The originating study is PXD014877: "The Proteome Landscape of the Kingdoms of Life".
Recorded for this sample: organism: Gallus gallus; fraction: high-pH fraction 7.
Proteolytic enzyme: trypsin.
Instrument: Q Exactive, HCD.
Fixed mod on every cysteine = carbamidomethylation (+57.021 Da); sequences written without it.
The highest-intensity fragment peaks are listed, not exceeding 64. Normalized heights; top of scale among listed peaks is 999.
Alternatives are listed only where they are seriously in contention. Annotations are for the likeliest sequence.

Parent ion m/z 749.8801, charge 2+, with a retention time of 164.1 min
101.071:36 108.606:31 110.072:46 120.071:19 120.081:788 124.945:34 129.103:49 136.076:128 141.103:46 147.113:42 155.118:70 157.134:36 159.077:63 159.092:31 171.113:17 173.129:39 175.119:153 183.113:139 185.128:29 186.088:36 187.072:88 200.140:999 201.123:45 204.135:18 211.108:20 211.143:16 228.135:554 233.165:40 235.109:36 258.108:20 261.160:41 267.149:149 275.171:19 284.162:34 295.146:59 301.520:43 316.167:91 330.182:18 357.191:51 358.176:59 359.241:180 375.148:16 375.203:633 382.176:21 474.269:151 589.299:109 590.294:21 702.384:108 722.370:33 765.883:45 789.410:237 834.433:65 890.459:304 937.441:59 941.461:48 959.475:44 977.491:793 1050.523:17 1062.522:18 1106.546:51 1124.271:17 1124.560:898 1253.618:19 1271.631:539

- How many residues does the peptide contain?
  Number of residues: 13.

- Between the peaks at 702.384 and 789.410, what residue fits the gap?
  They sit 87.026 apart, and that matches serine (S) (residue mass 87.032).

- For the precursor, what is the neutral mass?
  The m/z less the proton mass (1.00728), all multiplied by 2, is 1497.746 Da.

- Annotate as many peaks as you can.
  y(1) 175.119
y(3) 359.241
y(4) 474.269
y(5) 589.299
y(6) 702.384
y(7) 789.410
y(8) 890.459
y(9) 977.491
y(10) 1124.560
y(11) 1271.631
b(2) 228.135
b(3) 375.203
y(9)-H2O 959.475
y(10)-H2O 1106.546
y(11)-H2O 1253.618
b(2)-NH3 211.108
b(3)-H2O 357.191
b(3)-NH3 358.176
a(2) 200.140
internal AI-CO 157.134
internal DA-CO 159.077
internal SI-CO 173.129
internal SI-H2O 183.113
internal AI 185.128
internal DA 187.072
internal SI 201.123
internal LF-CO 233.165
internal FS 235.109
internal LF 261.160
internal FF-CO 267.149
internal FF 295.146
internal FFS 382.176
imm(F) 120.081

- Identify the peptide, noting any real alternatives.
  1. NLFFSTSIDDAIR, firm

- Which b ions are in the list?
  b2 and b3.

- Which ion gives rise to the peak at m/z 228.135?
  m/z 228.135 represents b(2), namely the first 2 residues (NL), charge 1+.